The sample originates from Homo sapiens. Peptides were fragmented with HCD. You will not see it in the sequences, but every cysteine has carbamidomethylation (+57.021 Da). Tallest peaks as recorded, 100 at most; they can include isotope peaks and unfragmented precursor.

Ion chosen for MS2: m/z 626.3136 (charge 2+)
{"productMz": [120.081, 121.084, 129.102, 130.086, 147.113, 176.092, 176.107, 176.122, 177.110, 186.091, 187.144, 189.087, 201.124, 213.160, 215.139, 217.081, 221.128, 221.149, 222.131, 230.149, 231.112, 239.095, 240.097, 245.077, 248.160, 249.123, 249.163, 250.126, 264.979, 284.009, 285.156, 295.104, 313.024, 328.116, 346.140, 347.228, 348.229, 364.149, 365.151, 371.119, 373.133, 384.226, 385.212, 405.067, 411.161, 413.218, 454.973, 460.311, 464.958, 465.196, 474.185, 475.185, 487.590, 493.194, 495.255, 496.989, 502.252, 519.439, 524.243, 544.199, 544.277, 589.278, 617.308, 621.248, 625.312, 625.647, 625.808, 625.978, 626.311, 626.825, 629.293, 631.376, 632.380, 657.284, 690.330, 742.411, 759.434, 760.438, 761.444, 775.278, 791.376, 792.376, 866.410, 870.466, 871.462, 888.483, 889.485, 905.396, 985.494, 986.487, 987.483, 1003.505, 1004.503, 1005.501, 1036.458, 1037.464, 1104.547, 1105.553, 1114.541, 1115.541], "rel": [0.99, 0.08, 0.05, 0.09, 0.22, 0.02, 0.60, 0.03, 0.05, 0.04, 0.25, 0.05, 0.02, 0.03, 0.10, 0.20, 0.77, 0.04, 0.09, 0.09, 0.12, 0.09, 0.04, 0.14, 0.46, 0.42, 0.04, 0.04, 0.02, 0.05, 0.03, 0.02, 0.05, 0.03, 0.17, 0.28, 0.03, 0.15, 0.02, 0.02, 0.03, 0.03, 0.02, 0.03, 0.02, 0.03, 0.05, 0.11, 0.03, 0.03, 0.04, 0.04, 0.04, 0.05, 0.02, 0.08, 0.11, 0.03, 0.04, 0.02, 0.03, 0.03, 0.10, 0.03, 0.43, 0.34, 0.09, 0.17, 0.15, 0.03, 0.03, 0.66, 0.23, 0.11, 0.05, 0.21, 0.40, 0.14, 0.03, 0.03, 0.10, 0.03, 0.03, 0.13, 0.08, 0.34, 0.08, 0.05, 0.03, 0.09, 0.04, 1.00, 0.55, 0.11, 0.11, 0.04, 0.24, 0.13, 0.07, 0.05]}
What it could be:
  FTDEQGNIVTK, probability 99%
Mods: none
Molecular formula: C54H86N14O20
Protein's organism: Homo sapiens
Neutral mass: 1250.613 Da
Explained peaks:
mz,ion
147.113,y1
248.160,y2
347.228,y3
460.311,y4
631.376,y6
759.434,y7
888.483,y8
1003.505,y9
502.252,y9 2+
1104.547,y10
249.123,b2
364.149,b3
493.194,b4
621.248,b5
905.396,b8
129.102,y1-H2O
130.086,y1-NH3
230.149,y2-H2O
742.411,y7-NH3
870.466,y8-H2O
985.494,y9-H2O
986.487,y9-NH3
231.112,b2-H2O
346.140,b3-H2O
775.278,b7-NH3
221.128,a2
465.196,a4
617.308,prec-H2O 2+
626.311,prec 2+
189.087,TD-CO internal
201.124,VT internal
213.160,IV internal
217.081,TD internal
245.077,DE internal
285.156,GNI internal
373.133,DEQ internal
384.226,GNIV internal
474.185,TDEQ internal
120.081,Imm-F
121.084,Imm-F isotope
222.131,a2 isotope
249.163,y2 isotope
250.126,b2 isotope
348.229,y3 isotope
365.151,b3 isotope
632.380,y6 isotope
760.438,y7 isotope
761.444,y7 2nd isotope
871.462,y8-H2O isotope
889.485,y8 isotope
987.483,y9-NH3 isotope
1004.503,y9 isotope
1005.501,y9 2nd isotope
1105.553,y10 isotope